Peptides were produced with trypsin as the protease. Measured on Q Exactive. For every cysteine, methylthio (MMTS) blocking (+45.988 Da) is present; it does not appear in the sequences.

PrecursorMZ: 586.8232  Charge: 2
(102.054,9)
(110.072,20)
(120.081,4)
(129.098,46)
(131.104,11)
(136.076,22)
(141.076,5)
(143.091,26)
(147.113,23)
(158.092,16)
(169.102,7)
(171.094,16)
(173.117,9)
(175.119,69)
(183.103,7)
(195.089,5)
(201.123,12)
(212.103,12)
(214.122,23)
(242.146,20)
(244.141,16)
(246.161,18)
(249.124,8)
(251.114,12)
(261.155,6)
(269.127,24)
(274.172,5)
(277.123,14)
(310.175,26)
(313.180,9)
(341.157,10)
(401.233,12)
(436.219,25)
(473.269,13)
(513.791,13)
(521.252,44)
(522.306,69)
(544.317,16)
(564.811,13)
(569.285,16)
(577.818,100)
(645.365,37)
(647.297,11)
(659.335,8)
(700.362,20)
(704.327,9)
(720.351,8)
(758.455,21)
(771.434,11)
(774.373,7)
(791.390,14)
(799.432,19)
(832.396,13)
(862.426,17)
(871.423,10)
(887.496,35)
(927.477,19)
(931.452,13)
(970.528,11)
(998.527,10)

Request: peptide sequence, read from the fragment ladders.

The precursor m/z of 586.8232 at charge 2+ translates to a neutral mass of 1171.632 Da.

y ladder, starting at 19.018 for water plus a proton, read from the C-terminus:
y1 175.119: +156.101 = R
y2 246.161: +71.042 = A
y ion 544.317: +298.156 = a gap of unknown composition
y ion 645.365: +101.048 = T
y ion 758.455: +113.090 = L/I
y ion 887.496: +129.041 = E
The last y ion falls 285.14 short of MH+, which corresponds to possibly E + R, or V + W (order not shown)

b ladder from the N-terminus, baseline proton = 1.007:
b ion 700.362: +699.355 = a gap of unknown composition
b ion 799.432: +99.070 = V
b ion 927.477: +128.045 = Q
b ion 998.527: +71.050 = A
How far from the last b ion to MH+ minus water? 156.10 = R

Joining the ladders at b 700.362 and y 544.317: 71.03 = A

Reading, N- to C-terminus: [285.14]ELTAVQAR (unresolved stretches are given as masses). Each L may be isoleucine.

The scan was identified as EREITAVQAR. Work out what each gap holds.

- ER: calculated 285.144, observed 285.14
The whole peptide comes to 1171.631 Da, against 1171.632 measured.

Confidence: very high, 99%
Assignments: {"precursor-H2O++": 577.818, "y1": 175.119, "y9++": 522.306, "y6": 645.365, "y8": 887.496, "b2-NH3": 269.127, "y7": 758.455, "b6": 700.362, "b7": 799.432, "b8": 927.477, "y2": 246.161, "y5": 544.317, "y1-NH3": 158.092, "y9-NH3++": 513.791, "a7": 771.434, "a9": 970.528, "b9": 998.527, "a1": 102.054}